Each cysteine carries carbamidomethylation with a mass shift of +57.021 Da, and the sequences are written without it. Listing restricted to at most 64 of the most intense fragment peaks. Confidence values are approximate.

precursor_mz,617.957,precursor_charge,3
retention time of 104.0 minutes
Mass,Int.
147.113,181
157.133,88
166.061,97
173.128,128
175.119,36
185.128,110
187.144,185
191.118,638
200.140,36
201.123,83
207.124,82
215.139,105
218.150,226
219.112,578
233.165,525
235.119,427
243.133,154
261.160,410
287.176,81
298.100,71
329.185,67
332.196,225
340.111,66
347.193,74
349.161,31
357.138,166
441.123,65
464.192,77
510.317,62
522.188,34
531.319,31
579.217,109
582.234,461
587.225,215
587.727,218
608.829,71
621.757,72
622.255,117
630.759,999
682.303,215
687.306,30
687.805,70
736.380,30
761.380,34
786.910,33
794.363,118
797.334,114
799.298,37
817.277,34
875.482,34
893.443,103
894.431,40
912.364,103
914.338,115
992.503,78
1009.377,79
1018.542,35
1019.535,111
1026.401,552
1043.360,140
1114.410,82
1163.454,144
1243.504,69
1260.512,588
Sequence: FAIFIPHNDN(deam)GYDEAK
ID confidence: 0.99
Elemental formula: C85H118N20O27; Calculated monoisotopic mass: 1850.8475 Da; Bond coverage: 12 of 15; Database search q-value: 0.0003; Protein match: Iron ABC transporter (B9G79_10825, A0A1Z3N973); Species: Bdellovibrio bacteriovorus
Peak annotations:
147.113	y1
157.133	int. AI-CO
185.128	int. AI
191.118	a2
200.140	y2-H2O
201.123	y2-NH3
207.124	int. PH-CO
218.150	y2
219.112	b2
233.165	int. IF-CO
235.119	int. PH
261.160	int. IF
329.185	y3-H2O
332.196	b3
347.193	y3
349.161	int. PHN
464.192	int. PHND
579.217	int. PHNDN(deam)
582.234	y10 2+
621.757	y11-H2O 2+
630.759	y11 2+
682.303	y6
687.306	y12 2+
797.334	y7
912.364	y8
1009.377	y9-NH3
1026.401	y9
1163.454	y10
1260.512	y11

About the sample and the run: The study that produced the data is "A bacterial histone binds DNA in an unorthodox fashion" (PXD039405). Sample conditions: organism: Bdellovibrio bacteriovorus; material: cells; extract: whole cell extract; method: Q Exactive, HCD, 120 min gradient. Protein digestion was performed with trypsin. Fragmentation was carried out by HCD.